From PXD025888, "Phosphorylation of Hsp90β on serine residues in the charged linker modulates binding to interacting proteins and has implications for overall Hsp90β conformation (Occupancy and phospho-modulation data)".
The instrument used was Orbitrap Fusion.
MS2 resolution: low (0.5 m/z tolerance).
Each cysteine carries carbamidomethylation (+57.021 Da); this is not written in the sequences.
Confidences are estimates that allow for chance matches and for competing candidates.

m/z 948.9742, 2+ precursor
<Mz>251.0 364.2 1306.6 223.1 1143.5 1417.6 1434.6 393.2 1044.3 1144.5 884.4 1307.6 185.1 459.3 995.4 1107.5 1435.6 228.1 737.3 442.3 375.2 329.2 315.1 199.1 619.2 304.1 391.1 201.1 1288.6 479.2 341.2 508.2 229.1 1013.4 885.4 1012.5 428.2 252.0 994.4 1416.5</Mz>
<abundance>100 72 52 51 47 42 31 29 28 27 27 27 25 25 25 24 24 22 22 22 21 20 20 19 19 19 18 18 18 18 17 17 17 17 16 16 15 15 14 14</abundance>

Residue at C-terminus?
Lysine, i.e. K.

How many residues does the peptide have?
16 residues long.

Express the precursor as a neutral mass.
Neutral mass: 1895.934 Da; formula: (m/z − 1.00728) × 2.

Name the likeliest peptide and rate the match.
SYLVQYMQFSGSLHTK(+8.01) (99%)

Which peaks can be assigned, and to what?
a(2)	223.1
b(2)	251.0
b(3)	364.2
y(3)-18	375.2
y(3)	393.2
y(7)	737.3
y(8)	884.4
y(9)-18	994.4
b(8)-18 or y(9)-17	995.4
y(9)	1012.5
b(8)	1013.4
y(10)	1143.5
y(10) isotope	1144.5
y(11)-18	1288.6
y(11)	1306.6
y(11) isotope	1307.6
y(12)-18	1416.5
y(12)-17	1417.6
y(12)	1434.6
y(12) isotope	1435.6

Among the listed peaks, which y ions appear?
y3, y7, y8, y9, y10, y11 and y12.

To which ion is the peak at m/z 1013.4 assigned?
It is b(8) at m/z 1013.4: the first 8 residues (SYLVQYMQ), charge 1+.